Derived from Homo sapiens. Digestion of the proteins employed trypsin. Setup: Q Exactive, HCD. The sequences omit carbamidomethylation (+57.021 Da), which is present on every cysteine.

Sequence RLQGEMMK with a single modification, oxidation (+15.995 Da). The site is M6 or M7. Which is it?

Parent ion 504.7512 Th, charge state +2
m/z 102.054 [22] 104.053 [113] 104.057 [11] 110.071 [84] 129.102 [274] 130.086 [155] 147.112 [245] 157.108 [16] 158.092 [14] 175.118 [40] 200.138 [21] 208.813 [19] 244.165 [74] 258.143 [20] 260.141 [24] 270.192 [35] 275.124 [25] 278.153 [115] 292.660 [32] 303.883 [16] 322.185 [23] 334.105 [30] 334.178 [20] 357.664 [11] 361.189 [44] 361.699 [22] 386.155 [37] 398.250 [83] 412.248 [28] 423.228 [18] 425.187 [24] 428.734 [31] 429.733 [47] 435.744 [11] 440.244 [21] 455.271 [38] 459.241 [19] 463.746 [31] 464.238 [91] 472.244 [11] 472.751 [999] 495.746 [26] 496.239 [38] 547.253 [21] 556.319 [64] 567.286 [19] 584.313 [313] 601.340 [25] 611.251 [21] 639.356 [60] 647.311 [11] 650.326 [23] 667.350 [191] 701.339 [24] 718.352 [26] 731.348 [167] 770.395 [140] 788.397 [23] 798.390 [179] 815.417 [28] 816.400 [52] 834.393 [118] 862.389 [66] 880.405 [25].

y2 at 278.153 and b6 at 731.348 can be matched with the modification on M6, but not with it on M7. Modification site M6, peptide RLQGEM(ox)MK.

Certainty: 99%
Peak identities:
102.05 → Imm-E
104.05 → Imm-M
129.10 → y1-H2O
130.09 → y1-NH3
147.11 → y1
260.14 → y2-H2O
270.19 → b2
278.15 → y2
292.66 → b5++
334.11 → internal GEM(ox)
357.66 → b6-NH3++
361.19 → y3-CH4SO
398.25 → b3
425.19 → y3
455.27 → b4
472.75 → p-CH4SO++
495.75 → p-H2O++
496.24 → p-NH3++
547.25 → y5-CH4SO
556.32 → a5
567.29 → b5-NH3
584.31 → b5
611.25 → y5
667.35 → b6-CH4SO
731.35 → b6
788.40 → y7-CH4SO
798.39 → b7-CH4SO
834.39 → a7
862.39 → b7